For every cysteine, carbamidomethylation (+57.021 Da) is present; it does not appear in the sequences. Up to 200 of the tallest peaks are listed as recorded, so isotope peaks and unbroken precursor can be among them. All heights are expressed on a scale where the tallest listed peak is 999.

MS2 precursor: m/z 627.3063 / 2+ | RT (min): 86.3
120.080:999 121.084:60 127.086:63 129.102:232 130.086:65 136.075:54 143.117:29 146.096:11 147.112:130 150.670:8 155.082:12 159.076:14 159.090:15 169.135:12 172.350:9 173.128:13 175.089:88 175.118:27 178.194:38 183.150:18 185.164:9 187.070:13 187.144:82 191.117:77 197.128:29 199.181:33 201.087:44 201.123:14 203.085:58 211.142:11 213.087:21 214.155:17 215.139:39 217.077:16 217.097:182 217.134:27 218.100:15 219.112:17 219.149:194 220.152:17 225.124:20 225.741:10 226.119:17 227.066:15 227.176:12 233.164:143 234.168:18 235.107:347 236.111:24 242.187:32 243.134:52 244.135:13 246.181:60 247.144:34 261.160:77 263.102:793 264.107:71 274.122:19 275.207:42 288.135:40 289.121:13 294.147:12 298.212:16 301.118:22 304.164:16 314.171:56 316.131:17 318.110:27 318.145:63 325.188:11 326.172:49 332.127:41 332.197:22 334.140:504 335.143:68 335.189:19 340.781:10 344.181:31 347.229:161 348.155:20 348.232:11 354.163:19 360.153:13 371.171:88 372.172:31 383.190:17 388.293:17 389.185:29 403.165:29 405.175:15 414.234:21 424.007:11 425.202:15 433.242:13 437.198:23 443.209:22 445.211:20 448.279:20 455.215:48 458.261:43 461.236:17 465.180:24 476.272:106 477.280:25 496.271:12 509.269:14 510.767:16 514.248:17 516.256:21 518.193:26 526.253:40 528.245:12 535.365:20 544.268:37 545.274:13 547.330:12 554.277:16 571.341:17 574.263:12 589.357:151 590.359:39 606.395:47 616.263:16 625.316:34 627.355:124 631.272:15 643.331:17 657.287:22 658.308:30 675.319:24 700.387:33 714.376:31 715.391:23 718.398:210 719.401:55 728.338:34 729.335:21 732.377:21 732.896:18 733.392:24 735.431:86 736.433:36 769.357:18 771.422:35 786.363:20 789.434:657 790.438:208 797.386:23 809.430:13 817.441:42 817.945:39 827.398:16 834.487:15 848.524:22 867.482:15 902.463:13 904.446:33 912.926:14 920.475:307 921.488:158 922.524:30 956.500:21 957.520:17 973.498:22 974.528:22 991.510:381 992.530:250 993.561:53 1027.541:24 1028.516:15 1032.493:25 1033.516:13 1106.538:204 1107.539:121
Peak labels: imm F (120.080), imm F isotope (121.084), y1-18 (129.102), y1-17 (130.086), y1 (147.112), DA-28 internal (159.076), TV-28 internal (173.128), AM-28 internal (175.089), DA internal (187.070), AE internal (201.087), TV internal (201.123), AM internal (203.085), EL-28 internal (215.139), EL-18 internal (225.124), a2 (235.107), a2 isotope (236.111), EL internal (243.134), EL internal isotope (244.135), y2 (246.181), b2 (263.102), b2 isotope (264.107), AMA internal (274.122), AEL internal (314.171), b3-18 (316.131), DAM internal (318.110), LET-18 internal (326.172), MAE internal (332.127), b3 (334.140), b3 isotope (335.143), LET internal (344.181), y3 (347.229), y3 isotope (348.232), AMAE internal (403.165), MAEL internal (445.211), y4-18 (458.261), b4 (465.180), y4 (476.272), y4 isotope (477.280), y5-18 (571.341), y5 (589.357), y5 isotope (590.359), y6-18 (700.387), y6 (718.398), y6 isotope (719.401), y7-18 (771.422), y7 (789.434), y7 isotope (790.438), y8-18 (902.463), y8 (920.475), y9-18 (973.498), y9 (991.510), y10 (1106.538), y10 isotope (1107.539)
Proposed peptides: {"FDAMAELETVK": "99%"}
Mods: none
Molecular formula: C55H88N12O19S
Monoisotopic mass: 1252.6009 Da
Mass error: -2.3 ppm
Matched intensity: 64%
Cleavages seen: 10 of 10
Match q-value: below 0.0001
Source protein: Retinol-binding protein 3 (RBP3, P10745)
Location: 748-758
Observed mass: 1252.598 Da
Order taken from the database: none

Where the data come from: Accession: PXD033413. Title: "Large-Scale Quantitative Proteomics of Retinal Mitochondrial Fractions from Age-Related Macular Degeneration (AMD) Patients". Material from Homo sapiens was analysed. The protease here was trypsin. Mass spectrometer: Orbitrap Fusion Lumos.